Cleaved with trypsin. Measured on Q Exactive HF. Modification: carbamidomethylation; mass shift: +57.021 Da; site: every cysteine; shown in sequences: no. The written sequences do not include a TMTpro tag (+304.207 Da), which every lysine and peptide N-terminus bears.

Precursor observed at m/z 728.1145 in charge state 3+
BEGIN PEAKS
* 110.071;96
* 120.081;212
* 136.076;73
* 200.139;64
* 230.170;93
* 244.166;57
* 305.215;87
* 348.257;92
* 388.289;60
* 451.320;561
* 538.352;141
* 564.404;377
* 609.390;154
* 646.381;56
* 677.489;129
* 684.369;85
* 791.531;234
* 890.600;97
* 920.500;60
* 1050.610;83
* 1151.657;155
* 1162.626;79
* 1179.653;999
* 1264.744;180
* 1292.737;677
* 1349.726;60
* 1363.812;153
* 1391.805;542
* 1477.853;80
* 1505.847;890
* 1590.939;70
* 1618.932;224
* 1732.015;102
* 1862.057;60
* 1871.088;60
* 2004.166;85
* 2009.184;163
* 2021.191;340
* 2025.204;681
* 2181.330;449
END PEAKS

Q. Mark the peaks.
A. 451.320 y1, 564.404 y2, 677.489 y3, 791.531 y4, 890.600 y5, 1050.610 b6, 1179.653 b7, 1292.737 b8, 1391.805 b9, 1505.847 b10, 1618.932 b11, 1732.015 b12, 920.500 b5-NH3, 1162.626 b7-NH3, 1151.657 a7, 1264.744 a8, 1363.812 a9, 1477.853 a10, 1590.939 a11, 120.081 Imm-F, 305.215 cleaved tag

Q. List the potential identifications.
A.
1. MRPTFLEIVNLLK - firm

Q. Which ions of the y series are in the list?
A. y1, y2, y3, y4 and y5.

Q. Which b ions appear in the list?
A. b6, b7, b8, b9, b10, b11 and b12.

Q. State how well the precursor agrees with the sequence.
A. Compared with the calculated m/z (728.1141), the error amounts to +0.6 ppm.